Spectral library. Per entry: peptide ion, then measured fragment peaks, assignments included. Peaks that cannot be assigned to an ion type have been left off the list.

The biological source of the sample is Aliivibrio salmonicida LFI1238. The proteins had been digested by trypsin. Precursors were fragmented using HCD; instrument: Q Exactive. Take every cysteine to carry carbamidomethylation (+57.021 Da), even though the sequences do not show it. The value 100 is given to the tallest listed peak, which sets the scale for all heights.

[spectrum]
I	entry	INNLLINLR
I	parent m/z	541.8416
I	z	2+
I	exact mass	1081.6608
# ProductMz | I(rel) (%) | label
86.097 | 100.0 | imm L/I
87.056 | 4.5 | imm N
175.119 | 8.7 | y1
200.139 | 5.9 | a2
211.108 | 3.9 | b2-NH3
228.134 | 15.4 | b2
229.093 | 4.3 | int. NN
288.203 | 2.2 | y2
325.150 | 3.4 | b3-NH3
341.218 | 1.9 | int. NLL
342.177 | 9.8 | b3
402.246 | 4.1 | y3
455.261 | 1.6 | b4
515.330 | 11.4 | y4
628.413 | 13.8 | y5
741.497 | 3.0 | y6
855.538 | 5.2 | y7
969.585 | 1.8 | y8
How sure: probable, 90%

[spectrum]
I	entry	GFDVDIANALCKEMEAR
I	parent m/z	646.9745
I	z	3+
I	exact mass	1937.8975
# ProductMz | I(rel) (%) | label
157.133 | 5.0 | int. IA-CO
158.092 | 5.7 | y1-NH3
175.119 | 15.6 | y1
177.102 | 100.0 | a2
185.128 | 6.4 | int. IA
186.087 | 10.8 | int. AN
187.108 | 29.6 | int. DV-CO
201.087 | 3.0 | int. EA
201.123 | 25.5 | int. DI-CO
205.097 | 42.1 | b2
215.103 | 14.1 | int. DV
229.118 | 16.3 | int. DI
246.156 | 27.0 | y2
257.124 | 10.8 | int. ANA
263.102 | 9.5 | int. FD
299.171 | 5.7 | int. IAN
300.155 | 7.6 | int. DIA
320.124 | 48.1 | b3
330.129 | 25.6 | int. DVD
370.208 | 4.8 | int. IANA
375.199 | 4.6 | y3
414.197 | 4.4 | int. DIAN
443.214 | 4.0 | int. DVDI
462.207 | 4.2 | y7²⁺
506.239 | 12.6 | y4
518.750 | 3.4 | y8²⁺
554.267 | 5.9 | y9²⁺
611.289 | 7.2 | y10²⁺
635.281 | 13.6 | y5
703.350 | 9.4 | y12²⁺
760.862 | 17.5 | y13²⁺
763.374 | 10.5 | y6
810.395 | 5.4 | y14²⁺
810.898 | 6.4 | y14²⁺ isotope
867.909 | 8.2 | y15²⁺
923.407 | 27.2 | y7
1036.491 | 20.2 | y8
1107.526 | 11.5 | y9
1204.543 | 4.2 | y10-NH3
1221.571 | 12.7 | y10
1275.577 | 4.8 | y11-NH3
1292.608 | 12.9 | y11
How sure: confident, 99%